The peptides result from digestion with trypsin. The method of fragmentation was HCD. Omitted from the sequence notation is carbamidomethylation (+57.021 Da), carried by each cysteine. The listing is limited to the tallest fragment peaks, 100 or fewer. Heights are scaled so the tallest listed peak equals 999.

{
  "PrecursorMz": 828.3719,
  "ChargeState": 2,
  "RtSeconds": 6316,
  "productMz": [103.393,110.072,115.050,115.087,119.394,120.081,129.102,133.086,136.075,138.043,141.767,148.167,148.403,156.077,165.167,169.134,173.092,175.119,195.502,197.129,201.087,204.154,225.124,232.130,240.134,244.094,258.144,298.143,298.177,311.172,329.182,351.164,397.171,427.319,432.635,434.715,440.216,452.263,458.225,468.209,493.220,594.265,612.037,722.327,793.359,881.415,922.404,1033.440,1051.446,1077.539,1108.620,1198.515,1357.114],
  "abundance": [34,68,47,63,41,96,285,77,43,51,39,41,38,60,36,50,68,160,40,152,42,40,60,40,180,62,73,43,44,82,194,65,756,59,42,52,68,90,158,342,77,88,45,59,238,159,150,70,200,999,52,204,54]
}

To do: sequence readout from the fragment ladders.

Precursor m/z 828.3719, charge 2+, neutral mass 1654.729 Da.

y series | from C-terminus | start H2O + H+ (19.018):
y1 175.119: +156.101 = R
y? 493.220: +318.101 = a gap, left open
y? 594.265: +101.045 = T
y? 722.327: +128.062 = Q
y? 793.359: +71.032 = A
y? 922.404: +129.045 = E
y? 1051.446: +129.042 = E
y? 1198.515: +147.069 = F
What is left from the last y ion to MH+: 457.22 = a gap, left open

Series: b; read from: N-terminus; start: a proton (1.007):
b2 258.144: +257.137 = possibly E + K, or R + T (order not shown)
b3 329.182: +71.038 = A
b4 458.225: +129.043 = E

Putting the steps together: [257.137]AEFEEAQT[318.101]R. This is not a full sequence.

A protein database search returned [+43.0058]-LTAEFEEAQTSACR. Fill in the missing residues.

Gap 257.137 -> [+43.0058]-LT (257.138)
Gap 318.101 -> SAC[+57.0215] (318.100)
Its calculated mass is 1654.726 Da, and the precursor gives 1654.729.

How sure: 0.99
Peak identities: 129.102 (a1+), 793.359 (y7+), 1198.515 (y10+), 1051.446 (y9+), 329.182 (b3+), 240.134 (b2-H2O+), 175.119 (y1+), 458.225 (b4+), 922.404 (y8+), 120.081 (imm(F)), 594.265 (y5+), 311.172 (b3-H2O+), 493.220 (y4+), 258.144 (b2+), 1033.440 (y9-H2O+), 440.216 (b4-H2O+), 722.327 (y6+)